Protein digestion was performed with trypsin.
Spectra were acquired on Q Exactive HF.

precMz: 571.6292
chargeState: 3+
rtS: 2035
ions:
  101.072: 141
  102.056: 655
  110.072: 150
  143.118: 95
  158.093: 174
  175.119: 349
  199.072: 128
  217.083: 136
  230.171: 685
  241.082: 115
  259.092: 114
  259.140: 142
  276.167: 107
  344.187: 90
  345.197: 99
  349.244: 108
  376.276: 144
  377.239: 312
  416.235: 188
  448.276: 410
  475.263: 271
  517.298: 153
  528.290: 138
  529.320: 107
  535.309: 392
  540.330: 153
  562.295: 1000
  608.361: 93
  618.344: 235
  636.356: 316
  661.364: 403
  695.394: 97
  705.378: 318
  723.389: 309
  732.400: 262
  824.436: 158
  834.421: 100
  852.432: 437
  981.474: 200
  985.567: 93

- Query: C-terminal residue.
  It is arginine (R).

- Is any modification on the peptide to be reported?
  Affirmative: a TMT 6/10/11-plex tag on the N-terminus.

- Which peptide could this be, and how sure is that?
  (+229.16)-FASTSEEAVSAQTR
Confidence: 99%

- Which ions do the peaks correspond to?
  562.295 (y5), 230.171 (tag ion), 102.056 (imm E), 852.432 (b6), 448.276 (b2), 661.364 (y6), 535.309 (b3), 175.119 (y1), 705.378 (b5-H2O), 636.356 (b4), 377.239 (b1), 723.389 (b5), 475.263 (y4), 732.400 (y7), 618.344 (b4-H2O), 981.474 (b7), 158.093 (y1-NH3), 824.436 (a6), 517.298 (b3-H2O), 259.140 (y2-NH3), 101.072 (imm Q), 217.083 (SE internal), 199.072 (SE-H2O internal), 241.082 (EE-H2O internal), 259.092 (EE internal), 349.244 (a1), 276.167 (y2), 834.421 (b6-H2O), 695.394 (a5), 608.361 (a4)